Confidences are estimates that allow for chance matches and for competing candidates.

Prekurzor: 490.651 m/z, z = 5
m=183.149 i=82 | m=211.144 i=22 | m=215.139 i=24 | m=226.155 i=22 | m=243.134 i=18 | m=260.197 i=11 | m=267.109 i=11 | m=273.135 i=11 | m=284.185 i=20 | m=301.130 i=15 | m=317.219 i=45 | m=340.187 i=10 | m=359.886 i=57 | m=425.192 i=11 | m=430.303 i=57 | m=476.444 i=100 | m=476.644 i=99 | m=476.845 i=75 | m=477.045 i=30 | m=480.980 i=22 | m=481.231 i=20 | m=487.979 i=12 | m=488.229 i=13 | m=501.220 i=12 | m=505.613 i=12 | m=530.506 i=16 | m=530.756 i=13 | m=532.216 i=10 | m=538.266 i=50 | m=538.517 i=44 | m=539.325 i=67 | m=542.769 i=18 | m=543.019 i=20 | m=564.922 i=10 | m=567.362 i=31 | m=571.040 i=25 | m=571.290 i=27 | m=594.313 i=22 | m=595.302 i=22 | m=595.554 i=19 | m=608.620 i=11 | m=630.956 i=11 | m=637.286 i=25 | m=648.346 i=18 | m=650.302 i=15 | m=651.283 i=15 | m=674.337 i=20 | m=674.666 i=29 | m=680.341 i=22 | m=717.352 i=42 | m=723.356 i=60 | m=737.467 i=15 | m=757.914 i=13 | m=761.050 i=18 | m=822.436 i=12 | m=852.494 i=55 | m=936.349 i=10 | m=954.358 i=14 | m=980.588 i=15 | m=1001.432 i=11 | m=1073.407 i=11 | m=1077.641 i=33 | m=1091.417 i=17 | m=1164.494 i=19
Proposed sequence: APIEEEHEHYHPKDAVHLGLK (99%)
PTMs: none; Chemical formula: C110H165N31O33; Calculated monoisotopic mass: 2448.2186 Da; Share of listed intensity explained: 53%; Bonds covered: 15 of 20; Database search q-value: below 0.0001; Protein's organism: Chaetomium thermophilum; Order taken from the database: H9-H11, A15-V16, L20-K21
Peak labels:
mz,ion
260.197,y2
284.185,y5²⁺
317.219,y3
340.187,internal PIE
359.886,y10³⁺
430.303,y4
476.444,y20⁵⁺
476.644,y20⁵⁺ isotope
476.845,y20⁵⁺ 2nd isotope
477.045,y20⁵⁺ 3rd isotope
501.220,internal IEEE
505.613,y13³⁺
539.325,y10²⁺
567.362,y5
594.313,y15³⁺
648.346,internal PKDAVH
680.341,y17³⁺
723.356,y18³⁺
737.467,y7
757.914,y13²⁺
761.050,y19³⁺
822.436,y14²⁺
852.494,y8
980.588,y9
1077.641,y10

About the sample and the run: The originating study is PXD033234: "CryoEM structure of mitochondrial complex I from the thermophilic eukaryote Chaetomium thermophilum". Origin (species): Thermochaetoides thermophila. Recorded for this sample: material: purified mitochondrial complex I. The digesting enzyme was trypsin. The mass spectrometer used was Orbitrap Fusion Lumos, with HCD as the fragmentation method.